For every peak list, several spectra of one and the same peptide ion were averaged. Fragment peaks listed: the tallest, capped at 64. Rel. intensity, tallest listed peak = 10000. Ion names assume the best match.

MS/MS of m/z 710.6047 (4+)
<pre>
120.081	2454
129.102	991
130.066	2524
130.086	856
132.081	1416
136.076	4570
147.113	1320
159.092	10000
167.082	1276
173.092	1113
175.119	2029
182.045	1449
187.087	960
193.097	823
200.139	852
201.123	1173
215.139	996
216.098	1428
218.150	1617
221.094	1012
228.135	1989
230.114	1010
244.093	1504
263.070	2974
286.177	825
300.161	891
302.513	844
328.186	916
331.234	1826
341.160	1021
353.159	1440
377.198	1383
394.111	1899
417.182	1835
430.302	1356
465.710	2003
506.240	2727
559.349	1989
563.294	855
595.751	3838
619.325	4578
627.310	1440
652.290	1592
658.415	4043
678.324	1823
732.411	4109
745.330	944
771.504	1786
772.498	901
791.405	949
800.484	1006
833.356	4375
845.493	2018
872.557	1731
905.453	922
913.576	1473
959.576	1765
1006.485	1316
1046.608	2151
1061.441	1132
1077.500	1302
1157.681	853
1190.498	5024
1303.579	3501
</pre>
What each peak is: y1 +K = 147.113, y2 +A = 218.150, y3 +L = 331.234, y4 +V = 430.302, y5 +E = 559.349, y6 +V = 658.415, y7 +L = 771.504, y8 +T = 872.557, y9 +S = 959.576, y10 +S = 1046.608, b3 +PGW = 341.160, y1-H2O = 129.102, y1-NH3 = 130.086, y2-H2O = 200.139, y2-NH3 = 201.123, internal VEV = 328.186, imm(W) = 159.092, y7 isotope = 772.498
Assignment: PGWVEHDPM[+15.9949]EIWATQSSTLVEVLAK
Certainty: 75%
Could also be: PGWVEHDPMEIW[+15.9949]ATQSSTLVEVLAK [15%]
Protein: Glycerol kinase (glpK, P0A6F3) | Residues: 43-67 | Protein's organism: Escherichia coli

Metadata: The biological source of the sample is Escherichia coli. Note that fragmentation was by HCD.